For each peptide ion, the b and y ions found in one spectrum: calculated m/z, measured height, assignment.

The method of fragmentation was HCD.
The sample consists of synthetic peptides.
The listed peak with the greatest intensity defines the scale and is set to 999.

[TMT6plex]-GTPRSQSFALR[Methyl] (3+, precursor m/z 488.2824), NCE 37
<peaks>
(189.135 999) y1;
(581.314 689) b9^2+;
(388.239 629) b2;
(607.356 440) y5;
(545.796 290) b8^2+;
(822.447 250) y7;
(637.856 240) b10^2+;
(520.324 230) y4;
(373.256 200) y3;
(472.262 190) b7^2+;
(321.200 180) b4^2+;
(538.304 140) y9^2+;
(302.219 110) y2;
(735.415 110) y6;
(287.192 90) b1;
(428.746 60) b6^2+;
(1161.621 50) b9;
(364.716 40) b5^2+;
(728.425 40) b5;
(1090.584 40) b8
</peaks>

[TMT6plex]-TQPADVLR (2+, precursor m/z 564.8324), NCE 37
<peaks>
(742.393 999) b5;
(387.271 979) y3;
(175.119 789) y1;
(459.276 529) b2;
(670.388 350) y6;
(841.462 280) b6;
(331.218 260) b1;
(954.546 120) b7;
(798.447 100) y7;
(627.366 80) b4;
(288.203 60) y2;
(502.298 40) y4;
(573.336 20) y5
</peaks>

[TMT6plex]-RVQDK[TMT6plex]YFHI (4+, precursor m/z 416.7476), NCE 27
<peaks>
(465.943 999) b7^3+;
(511.629 839) b8^3+;
(416.920 150) b6^3+;
(416.229 110) y3;
(132.102 90) y1;
(269.161 50) y2;
(698.411 50) b7^2+;
(362.566 30) b5^3+;
(364.716 30) b4^2+;
(468.779 20) y5^2+;
(526.292 20) y6^2+;
(624.877 10) b6^2+
</peaks>

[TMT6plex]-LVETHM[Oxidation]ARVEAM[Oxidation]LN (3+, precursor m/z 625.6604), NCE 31
<peaks>
(815.418 999) b12^2+;
(133.061 837) y1;
(741.900 575) b11^2+;
(246.145 375) y2;
(571.365 250) b3;
(706.382 250) b10^2+;
(405.240 187) b5^2+;
(871.960 162) b13^2+;
(672.413 150) b4;
(478.757 87) b6^2+;
(592.326 75) b8^2+;
(343.254 50) b1;
(442.323 50) b2;
(514.276 37) b7^2+;
(393.180 25) y3;
(641.861 25) b9^2+;
(652.808 25) y11^2+;
(809.472 25) b5;
(919.467 25) y8;
(1066.502 25) y9;
(602.284 12) y10^2+
</peaks>

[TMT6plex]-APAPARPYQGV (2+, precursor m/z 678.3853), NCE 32
<peaks>
(301.207 999) b1;
(1055.563 450) y10;
(397.248 120) b6^2+;
(469.297 120) b3;
(563.282 70) y5;
(591.335 60) b9^2+;
(887.473 60) y8;
(528.285 40) y10^2+;
(619.846 40) b10^2+;
(303.166 30) y3;
(444.240 30) y8^2+;
(398.260 20) b2;
(527.306 20) b8^2+;
(637.387 20) b5;
(793.488 10) b6;
(958.510 10) y9
</peaks>

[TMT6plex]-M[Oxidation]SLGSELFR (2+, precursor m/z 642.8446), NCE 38
<peaks>
(175.119 999) y1;
(435.271 330) y3;
(908.484 210) y8;
(821.452 200) y7;
(322.187 100) y2;
(708.367 90) y6;
(850.418 90) b6;
(377.206 80) b1;
(963.502 50) b7;
(564.314 40) y4;
(464.238 30) b2;
(577.322 20) b3;
(651.346 20) y5;
(721.375 20) b5
</peaks>

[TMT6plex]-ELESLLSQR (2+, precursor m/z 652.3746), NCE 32
<peaks>
(801.456 999) b5;
(914.540 819) b6;
(175.119 759) y1;
(359.213 669) b1;
(945.536 669) y8;
(688.371 549) b4;
(703.410 529) y6;
(601.339 519) b3;
(1001.572 350) b7;
(832.452 320) y7;
(472.297 240) b2;
(1129.630 230) b8;
(390.210 130) y3;
(503.294 110) y4;
(303.178 100) y2;
(616.378 90) y5
</peaks>

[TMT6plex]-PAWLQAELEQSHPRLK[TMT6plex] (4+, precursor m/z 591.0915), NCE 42
<peaks>
(398.260 999) b2;
(584.339 979) b3;
(248.176 789) y4^3+;
(376.276 569) y1;
(697.423 310) b4;
(489.360 210) y2;
(547.835 170) y7^2+;
(612.357 170) y8^2+;
(668.899 150) y9^2+;
(825.482 140) b5;
(371.760 120) y4^2+;
(742.514 120) y4;
(733.420 100) y10^2+;
(768.938 90) y11^2+;
(483.806 70) y6^2+;
(440.290 60) y5^2+;
(966.605 50) y6;
(879.573 30) y5;
(896.519 30) b6;
(1094.663 30) y7;
(1223.706 30) y8;
(327.223 20) b1
</peaks>

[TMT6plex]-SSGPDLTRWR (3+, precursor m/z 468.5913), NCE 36
<peaks>
(366.219 999) y5^2+;
(673.335 759) b5;
(461.256 509) b3;
(175.119 260) y1;
(361.198 130) y2;
(522.288 100) b8^2+;
(404.234 90) b2;
(544.286 90) y9^2+;
(615.327 90) b9^2+;
(317.202 70) b1;
(786.419 70) b6;
(558.308 50) b4;
(309.677 40) y4^2+;
(500.770 40) y8^2+;
(731.431 40) y5;
(472.259 30) y7^2+;
(618.347 30) y4;
(259.153 10) y3^2+;
(423.733 10) y6^2+;
(517.299 10) y3;
(846.458 10) y6;
(887.467 10) b7
</peaks>

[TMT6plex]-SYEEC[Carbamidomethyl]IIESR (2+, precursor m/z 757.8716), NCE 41
<peaks>
(262.151 999) y2;
(898.381 839) b5;
(738.351 519) b4;
(175.119 430) y1;
(609.308 370) b3;
(1011.465 310) b6;
(317.202 270) b1;
(777.392 200) y6;
(480.266 190) b2;
(906.435 180) y7;
(1198.541 110) y9;
(391.194 90) y3;
(1035.478 90) y8;
(617.362 80) y5;
(504.278 70) y4;
(1124.550 70) b7;
(1253.592 60) b8
</peaks>

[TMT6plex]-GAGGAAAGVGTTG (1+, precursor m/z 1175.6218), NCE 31
<peaks>
(742.405 999) b8;
(614.346 979) b6;
(685.383 979) b7;
(841.473 949) b9;
(543.309 659) b5;
(898.494 360) b10;
(999.542 290) b11;
(472.272 200) b4;
(358.229 180) b2;
(415.250 130) b3;
(1100.590 130) b12;
(287.192 110) b1;
(491.246 30) y6;
(562.283 20) y7;
(818.400 20) y11;
(177.087 10) y2;
(434.225 10) y5;
(633.320 10) y8
</peaks>

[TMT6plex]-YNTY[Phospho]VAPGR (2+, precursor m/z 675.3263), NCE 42
<peaks>
(329.193 999) y3;
(175.119 729) y1;
(393.234 330) b1;
(400.230 290) y4;
(608.324 250) b3;
(507.276 210) b2;
(851.354 160) b4;
(232.140 120) y2;
(950.422 120) b5;
(499.299 100) y5;
(1021.459 80) b6;
(957.419 60) y8;
(843.376 50) y7;
(742.328 30) y6
</peaks>

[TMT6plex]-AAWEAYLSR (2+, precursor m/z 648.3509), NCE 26
<peaks>
(609.336 999) y5;
(687.366 979) b4;
(921.467 969) b6;
(995.495 809) y8;
(301.207 699) b1;
(758.403 699) b5;
(1034.551 629) b7;
(175.119 599) y1;
(1121.583 549) b8;
(924.457 539) y7;
(372.244 509) b2;
(558.324 220) b3;
(262.151 120) y2
</peaks>